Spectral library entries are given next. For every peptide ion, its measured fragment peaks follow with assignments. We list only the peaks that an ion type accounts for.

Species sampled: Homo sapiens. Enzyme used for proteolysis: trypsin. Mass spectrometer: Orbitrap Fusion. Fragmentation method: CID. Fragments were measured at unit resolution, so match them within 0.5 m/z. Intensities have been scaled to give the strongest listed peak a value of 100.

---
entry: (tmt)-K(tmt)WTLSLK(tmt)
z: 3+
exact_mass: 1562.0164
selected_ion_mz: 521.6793
m_z: [376.30, 437.95, 489.51, 494.34, 538.02, 576.50, 594.65, 689.59]
abundance: [64, 100, 62, 61, 53, 83, 35, 48]
ion: ["y1+", "b3++", "y2+", "b4++", "b5++", "y3+", "b6++", "y4+"]
P(correct): 0.99

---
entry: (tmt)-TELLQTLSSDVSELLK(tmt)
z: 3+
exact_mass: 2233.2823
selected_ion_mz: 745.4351
m_z: [376.32, 377.31, 489.38, 490.35, 558.59, 602.56, 603.58, 708.88, 731.60, 732.49, 752.56, 796.53, 808.14, 814.57, 817.25, 818.55, 819.47, 831.52, 873.69, 930.29, 1028.68, 1029.70, 1416.81]
abundance: [51, 10, 38, 8, 3, 14, 5, 26, 6, 3, 4, 3, 24, 5, 9, 9, 5, 5, 85, 100, 11, 5, 3]
ion: ["y1+", "y1+ isotope", "y2+", "y2+ isotope", "b8++", "y3+", "y3+ isotope", "b11++", "y4+", "y4+ isotope", "b12++", "b5-H2O+", "b13-H2O++", "b5+", "b13++", "y5+", "y5+ isotope", "y13++", "b14++", "b15++", "b7+", "b7+ isotope", "b11+"]
P(correct): 0.99

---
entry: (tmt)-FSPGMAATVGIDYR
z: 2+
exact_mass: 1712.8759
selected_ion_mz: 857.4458
m_z: [338.15, 464.33, 749.50, 820.64, 848.55, 891.39, 965.54, 992.46, 1091.64, 1250.63, 1251.71, 1337.71, 1338.69, 1376.76, 1377.73]
abundance: [62, 10, 11, 8, 16, 11, 20, 18, 11, 34, 11, 24, 10, 100, 32]
ion: ["y2+", "b2+", "b5+", "b6+", "precursor-H2O++", "b7+", "y9+", "b8+", "b9+", "y12+", "y12+ isotope", "y13+", "y13+ isotope", "b12+", "b12+ isotope"]
P(correct): 0.99

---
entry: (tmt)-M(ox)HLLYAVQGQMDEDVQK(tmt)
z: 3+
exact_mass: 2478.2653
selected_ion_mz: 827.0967
m_z: [376.25, 487.81, 504.35, 601.35, 694.13, 718.48, 759.61, 881.65, 939.28, 962.58, 974.35, 988.41, 1052.82, 1073.67, 1278.64]
abundance: [64, 73, 56, 69, 61, 30, 92, 77, 43, 46, 36, 58, 100, 35, 46]
ion: ["y1+", "b6++", "y2+", "b8++", "b10++", "y4+", "b11++", "b13++", "b14++", "y6+", "b6+", "b15++", "b16++", "b7+", "y9+"]
P(correct): 0.99